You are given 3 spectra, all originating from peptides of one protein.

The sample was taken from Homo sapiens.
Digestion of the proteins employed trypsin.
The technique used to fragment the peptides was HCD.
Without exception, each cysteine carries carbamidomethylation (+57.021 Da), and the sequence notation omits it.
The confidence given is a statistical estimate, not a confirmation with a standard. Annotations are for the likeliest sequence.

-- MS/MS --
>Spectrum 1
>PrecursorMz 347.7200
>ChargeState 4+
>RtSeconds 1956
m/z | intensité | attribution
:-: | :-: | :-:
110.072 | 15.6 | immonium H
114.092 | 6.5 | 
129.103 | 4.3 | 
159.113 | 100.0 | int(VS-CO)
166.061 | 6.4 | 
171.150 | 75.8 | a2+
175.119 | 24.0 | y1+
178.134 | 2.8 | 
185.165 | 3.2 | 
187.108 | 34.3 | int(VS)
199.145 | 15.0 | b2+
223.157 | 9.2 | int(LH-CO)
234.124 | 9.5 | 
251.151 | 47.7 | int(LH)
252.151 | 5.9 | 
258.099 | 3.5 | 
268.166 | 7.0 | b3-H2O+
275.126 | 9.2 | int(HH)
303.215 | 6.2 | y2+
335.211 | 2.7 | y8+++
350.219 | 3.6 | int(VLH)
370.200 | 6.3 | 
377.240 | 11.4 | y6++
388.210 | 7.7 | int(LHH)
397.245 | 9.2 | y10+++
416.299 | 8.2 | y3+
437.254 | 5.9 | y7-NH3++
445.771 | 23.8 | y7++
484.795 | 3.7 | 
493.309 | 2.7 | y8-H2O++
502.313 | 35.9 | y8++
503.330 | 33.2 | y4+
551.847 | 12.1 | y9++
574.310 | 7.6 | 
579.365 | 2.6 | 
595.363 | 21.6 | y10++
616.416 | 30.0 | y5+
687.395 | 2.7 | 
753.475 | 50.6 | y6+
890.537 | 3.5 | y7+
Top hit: VVSVLHHLSIKR
Match probability: 99%
Next best: none in contention

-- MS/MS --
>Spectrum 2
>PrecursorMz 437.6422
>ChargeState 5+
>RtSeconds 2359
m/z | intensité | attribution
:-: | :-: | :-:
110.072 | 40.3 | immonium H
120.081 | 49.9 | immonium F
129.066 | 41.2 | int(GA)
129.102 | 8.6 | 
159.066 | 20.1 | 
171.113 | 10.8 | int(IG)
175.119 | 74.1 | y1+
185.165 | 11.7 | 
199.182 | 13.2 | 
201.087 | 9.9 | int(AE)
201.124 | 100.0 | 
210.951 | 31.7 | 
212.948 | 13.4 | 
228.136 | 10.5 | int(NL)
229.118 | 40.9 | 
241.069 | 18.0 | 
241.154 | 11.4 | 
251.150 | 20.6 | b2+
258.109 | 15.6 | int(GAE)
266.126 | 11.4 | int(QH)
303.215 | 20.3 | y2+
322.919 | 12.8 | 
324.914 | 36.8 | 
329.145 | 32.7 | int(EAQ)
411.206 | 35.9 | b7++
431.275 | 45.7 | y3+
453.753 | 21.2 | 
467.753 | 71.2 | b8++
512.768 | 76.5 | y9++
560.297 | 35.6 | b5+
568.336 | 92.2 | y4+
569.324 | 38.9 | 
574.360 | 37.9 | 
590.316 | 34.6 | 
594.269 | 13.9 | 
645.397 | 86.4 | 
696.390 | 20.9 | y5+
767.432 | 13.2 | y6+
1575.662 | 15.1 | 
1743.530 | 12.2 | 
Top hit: HLATHFNLLIGAEAQHQKR
Match probability: 99%
Next best: none in contention

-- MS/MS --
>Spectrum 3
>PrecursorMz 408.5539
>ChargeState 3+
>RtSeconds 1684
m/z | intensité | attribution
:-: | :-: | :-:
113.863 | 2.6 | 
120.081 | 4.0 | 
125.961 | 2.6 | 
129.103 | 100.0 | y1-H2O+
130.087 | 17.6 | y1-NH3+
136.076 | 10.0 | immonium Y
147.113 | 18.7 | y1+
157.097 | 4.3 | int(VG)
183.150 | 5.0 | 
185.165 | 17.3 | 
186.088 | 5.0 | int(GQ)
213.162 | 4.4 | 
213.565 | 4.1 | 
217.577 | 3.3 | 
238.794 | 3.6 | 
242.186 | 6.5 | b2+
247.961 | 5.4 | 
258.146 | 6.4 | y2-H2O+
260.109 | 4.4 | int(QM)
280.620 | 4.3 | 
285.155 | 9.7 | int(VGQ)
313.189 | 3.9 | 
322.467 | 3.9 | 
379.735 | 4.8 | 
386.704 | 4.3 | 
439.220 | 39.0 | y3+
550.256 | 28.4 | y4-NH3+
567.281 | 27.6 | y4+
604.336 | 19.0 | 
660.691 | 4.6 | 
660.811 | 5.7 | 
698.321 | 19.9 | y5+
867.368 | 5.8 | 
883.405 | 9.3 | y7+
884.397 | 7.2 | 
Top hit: IKVGQMQYEK
Match probability: 99%
Next best: none in contention

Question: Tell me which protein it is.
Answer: Liprin-beta-1 (PPFIBP1, Q86W92).

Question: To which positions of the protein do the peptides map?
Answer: IKVGQMQYEK (243-252), VVSVLHHLSIKR (763-774), HLATHFNLLIGAEAQHQKR (865-883).

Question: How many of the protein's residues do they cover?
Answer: 41 of its 1011 residues (4%).